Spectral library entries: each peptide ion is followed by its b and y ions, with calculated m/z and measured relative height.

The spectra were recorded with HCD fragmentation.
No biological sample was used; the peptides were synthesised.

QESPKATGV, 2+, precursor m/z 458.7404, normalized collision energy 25
'118.086': 38 [y1]
'175.108': 43 [y2]
'258.108': 38 [b2]
'276.155': 7 [y3]
'286.674': 8 [y6 2+]
'330.190': 5 [y7 2+]
'345.140': 32 [b3]
'347.193': 3 [y4]
'394.711': 7 [y8 2+]
'400.201': 5 [b8 2+]
'475.287': 7 [y5]
'570.288': 3 [b5]
'572.340': 100 [y6]
'641.325': 11 [b6]
'659.372': 81 [y7]
'742.373': 36 [b7]
'788.415': 16 [y8]
'799.394': 44 [b8]

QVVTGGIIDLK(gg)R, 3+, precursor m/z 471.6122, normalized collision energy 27
'175.119': 6 [y1]
'228.134': 9 [b2]
'265.674': 2 [y3 2+]
'323.188': 4 [y4 2+]
'327.203': 3 [b3]
'379.730': 20 [y5 2+]
'417.257': 16 [y2]
'428.250': 6 [b4]
'436.272': 3 [y6 2+]
'464.782': 3 [y7 2+]
'485.272': 1 [b5]
'493.293': 7 [y8 2+]
'530.341': 24 [y3]
'542.293': 15 [b6]
'543.817': 13 [y9 2+]
'593.351': 5 [y10 2+]
'645.368': 100 [y4]
'655.377': 16 [b7]
'758.452': 47 [y5]
'871.536': 3 [y6]
'883.488': 1 [b9]
'928.557': 2 [y7]
'985.579': 6 [y8]
'1086.627': 2 [y9]

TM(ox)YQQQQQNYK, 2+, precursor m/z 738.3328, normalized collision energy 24
'147.113': 16 [y1]
'249.090': 93 [b2]
'310.176': 21 [y2]
'412.154': 30 [b3]
'424.219': 30 [y3]
'532.760': 3 [y8 2+]
'540.212': 30 [b4]
'552.278': 29 [y4]
'614.291': 29 [y9 2+]
'668.271': 25 [b5]
'680.336': 39 [y5]
'687.809': 13 [y10 2+]
'796.329': 18 [b6]
'808.395': 44 [y6]
'924.388': 14 [b7]
'936.453': 57 [y7]
'1052.447': 13 [b8]
'1064.512': 38 [y8]
'1166.490': 8 [b9]
'1227.575': 100 [y9]
'1329.553': 9 [b10]

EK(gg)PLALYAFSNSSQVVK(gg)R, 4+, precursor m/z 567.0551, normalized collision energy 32
'175.119': 30 [y1]
'372.188': 27 [b2]
'383.727': 5 [b6 2+]
'415.746': 4 [y6 2+]
'417.257': 44 [y2]
'459.262': 4 [y7 2+]
'465.258': 7 [b7 2+]
'516.325': 91 [y3]
'559.799': 21 [y9 2+]
'582.325': 4 [b4]
'615.394': 70 [y4]
'633.333': 24 [y10 2+]
'653.362': 58 [b5]
'668.852': 13 [y11 2+]
'743.452': 50 [y5]
'750.384': 10 [y12 2+]
'766.446': 100 [b6]
'830.484': 49 [y6]
'917.516': 45 [y7]
'929.509': 16 [b7]
'1000.546': 9 [b8]
'1031.559': 27 [y8]
'1118.591': 33 [y9]